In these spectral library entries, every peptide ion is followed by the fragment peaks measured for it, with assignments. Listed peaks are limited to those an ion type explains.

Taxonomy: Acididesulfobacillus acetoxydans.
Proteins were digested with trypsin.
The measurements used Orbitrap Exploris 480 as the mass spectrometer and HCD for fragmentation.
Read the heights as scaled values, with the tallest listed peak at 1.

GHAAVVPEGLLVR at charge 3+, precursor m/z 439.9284
[110.072, 0.176] <imm(H)> | [175.121, 0.310] <y1> | [199.109, 0.177] <int. PE-CO> | [199.181, 0.631] <int. LL-CO> | [227.104, 0.220] <int. PE> | [227.176, 0.466] <int. LL> | [266.127, 0.258] <b3> | [274.188, 0.091] <y2>
[284.126, 0.103] <int. PEG> | [337.164, 0.444] <b4> | [387.277, 0.241] <y3> | [392.242, 0.762] <y7++> | [408.238, 0.250] <a5> | [436.232, 0.987] <b5> | [507.308, 0.127] <a6> | [535.301, 0.613] <b6>
[557.380, 1.000] <y5> | [668.409, 0.122] <y6-H2O> | [686.422, 0.711] <y6> | [783.477, 0.634] <y7>
Reliability: 0.99

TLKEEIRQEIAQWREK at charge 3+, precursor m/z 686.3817
[129.103, 0.597] <y1-H2O> | [159.093, 0.045] <imm(W)> | [187.145, 0.580] <a2> | [215.140, 0.133] <b2> | [564.313, 0.049] <b9++> | [572.301, 0.064] <y13+++> | [615.002, 0.507] <y14+++> | [618.339, 0.045] <y4>
[620.847, 0.034] <b10++> | [652.693, 0.119] <y15+++> | [656.359, 0.035] <b11++> | [680.377, 0.085] <p-H2O+++> | [680.708, 0.183] <p-NH3+++> | [728.915, 0.157] <y11++> | [746.407, 0.035] <y5> | [784.424, 0.041] <y12-H2O++>
[784.922, 0.057] <y12-NH3++> | [793.435, 0.188] <y12++> | [817.438, 0.117] <y6> | [848.948, 0.058] <y13-H2O++> | [849.442, 0.080] <y13-NH3++> | [857.952, 0.902] <y13++> | [913.488, 0.139] <y7-NH3> | [922.000, 1.000] <y14++>
[930.527, 0.037] <y7>
Reliability: 0.99